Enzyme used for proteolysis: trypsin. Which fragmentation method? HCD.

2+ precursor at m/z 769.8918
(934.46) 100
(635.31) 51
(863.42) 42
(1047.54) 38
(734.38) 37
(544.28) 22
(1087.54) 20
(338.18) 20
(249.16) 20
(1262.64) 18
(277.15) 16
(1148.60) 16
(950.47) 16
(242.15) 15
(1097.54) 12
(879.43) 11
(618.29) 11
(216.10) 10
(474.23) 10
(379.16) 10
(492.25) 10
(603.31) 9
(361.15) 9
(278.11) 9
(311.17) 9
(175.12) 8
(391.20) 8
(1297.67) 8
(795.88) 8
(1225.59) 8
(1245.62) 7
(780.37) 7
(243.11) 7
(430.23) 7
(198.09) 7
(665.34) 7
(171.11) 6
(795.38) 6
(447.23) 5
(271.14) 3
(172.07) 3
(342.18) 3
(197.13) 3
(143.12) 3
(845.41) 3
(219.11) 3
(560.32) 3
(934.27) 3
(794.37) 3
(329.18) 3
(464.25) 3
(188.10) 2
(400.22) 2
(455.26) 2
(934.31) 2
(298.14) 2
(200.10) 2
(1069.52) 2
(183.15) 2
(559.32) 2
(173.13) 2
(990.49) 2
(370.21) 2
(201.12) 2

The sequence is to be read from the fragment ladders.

Precursor record: m/z 769.8918 | charge 2+ | neutral mass 1537.769 Da.

y-ion ladder, read starting at the C-terminus, from H2O plus a proton (19.018):
y1 175.12: +156.10 = R
y2 338.18: +163.06 = Y
y 635.31: +297.13 = residues not identified by this step
y 734.38: +99.07 = V
y 863.42: +129.04 = E
y 934.46: +71.04 = A
y 1047.54: +113.08 = L/I
y 1148.60: +101.06 = T
y 1262.64: +114.04 = N
How far from the last y ion to MH+? 276.14 = perhaps L/I + Y (order unknown)

The b ladder begins at 1.007 (a proton) and is read from the N-terminus:
b2 277.15: +276.14 = perhaps L/I + Y (order unknown)
b3 391.20: +114.05 = N
b4 492.25: +101.05 = T

Reading, N- to C-terminus: (276.14 Da)NTLAEV(297.13 Da)YR (unresolved stretches are given as masses). Any L could be I.

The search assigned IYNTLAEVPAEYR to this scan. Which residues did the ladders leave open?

IY weighs 276.147, for the gap of 276.14.
PAE weighs 297.132, for the gap of 297.13.
The whole peptide comes to 1537.778 Da, against 1537.769 measured.

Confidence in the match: probable
Peak identities: y1 +R (175.12), y2 +Y (338.18), y5 +PAE (635.31), y6 +V (734.38), y7 +E (863.42), y8 +A (934.46), y9 +L (1047.54), y10 +T (1148.60), y11 +N (1262.64), b2 +IY (277.15), b3 +N (391.20), b4 +T (492.25), y5-NH3 (618.29), y7-H2O (845.41), y11-NH3 (1245.62), b4-H2O (474.23), a2 (249.16), internal NT-CO (188.10), internal VP (197.13), internal NT-H2O (198.09), internal NT (216.10), internal YN (278.11), internal PAE (298.14), internal NTL-H2O (311.17), internal NTL (329.18), internal YNT-H2O (361.15), internal YNT (379.16), internal NTLA (400.22)